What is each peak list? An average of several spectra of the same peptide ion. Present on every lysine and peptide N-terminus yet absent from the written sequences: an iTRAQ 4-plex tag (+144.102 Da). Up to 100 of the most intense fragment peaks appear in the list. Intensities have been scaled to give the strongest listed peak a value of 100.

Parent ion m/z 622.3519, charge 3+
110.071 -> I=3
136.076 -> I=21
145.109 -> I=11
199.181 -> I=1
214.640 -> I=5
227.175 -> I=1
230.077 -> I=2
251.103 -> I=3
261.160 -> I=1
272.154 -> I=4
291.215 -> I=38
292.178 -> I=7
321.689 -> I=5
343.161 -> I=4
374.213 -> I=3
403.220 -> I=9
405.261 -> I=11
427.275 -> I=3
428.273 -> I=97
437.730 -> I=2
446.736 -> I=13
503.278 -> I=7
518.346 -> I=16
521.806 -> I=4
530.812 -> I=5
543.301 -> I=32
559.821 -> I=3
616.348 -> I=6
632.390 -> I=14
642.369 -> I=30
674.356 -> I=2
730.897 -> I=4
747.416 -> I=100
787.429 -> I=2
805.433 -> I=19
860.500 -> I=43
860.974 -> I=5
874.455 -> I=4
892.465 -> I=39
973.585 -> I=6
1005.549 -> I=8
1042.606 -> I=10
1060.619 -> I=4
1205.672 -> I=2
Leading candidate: FILNDLLSYVDHK
Conf.: 99%
Close rivals: nothing close
Molecular formula: C82[13C]6H137N19[15N]2O23
Monoisotopic mass: 1864.0338 Da
Intensity explained: 96%
Backbone bonds with an ion: 12 of 12
Labelled peaks: 110.071 [H immonium], 136.076 [Y immonium], 145.109 [cleaved tag], 199.181 [int IL-CO], 214.640 [y2²⁺], 227.175 [int IL], 230.077 [int ND], 251.103 [int SY], 272.154 [y3²⁺], 291.215 [y1], 292.178 [b1], 321.689 [y4²⁺], 343.161 [int LND], 403.220 [y5²⁺], 405.261 [b2], 428.273 [y2], 437.730 [y6-H2O²⁺], 446.736 [y6²⁺], 503.278 [y7²⁺], 518.346 [b3], 543.301 [y3], 559.821 [y8²⁺], 616.348 [prec-H2O³⁺], 632.390 [b4], 642.369 [y4], 674.356 [y10²⁺], 730.897 [y11²⁺], 747.416 [b5], 805.433 [y5], 860.500 [b6], 874.455 [y6-H2O], 892.465 [y6], 973.585 [b7], 1005.549 [y7], 1042.606 [b8-H2O], 1060.619 [b8], 1205.672 [b9-H2O]

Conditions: Source species: Plasmodium falciparum. These are HCD spectra.